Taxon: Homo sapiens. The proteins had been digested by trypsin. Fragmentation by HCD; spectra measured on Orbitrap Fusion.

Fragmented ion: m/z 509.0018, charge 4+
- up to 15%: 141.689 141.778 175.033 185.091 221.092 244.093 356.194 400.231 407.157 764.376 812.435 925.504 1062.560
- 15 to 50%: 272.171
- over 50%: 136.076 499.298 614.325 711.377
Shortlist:
1. YGADVDVNHHLTPDVQPR 0.99
Molecular formula: C88H133N27O29 | Precursor error: +0.9 ppm | Matched intensity: 94% | Bonds covered: 11 of 17 | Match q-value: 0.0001 | Protein match: Ankyrin repeat and SOCS box protein 1 (ASB1, Q9Y576) | Protein's organism: Homo sapiens
Annotation: {"y2": 272.171, "y3": 400.231, "y4": 499.298, "y5": 614.325, "y6": 711.377, "y6 2+": 356.194, "y7": 812.435, "y8": 925.504, "y9": 1062.560, "y13 2+": 764.376, "b2": 221.092, "b4": 407.157, "int(GAD)": 244.093, "Imm-Y": 136.076}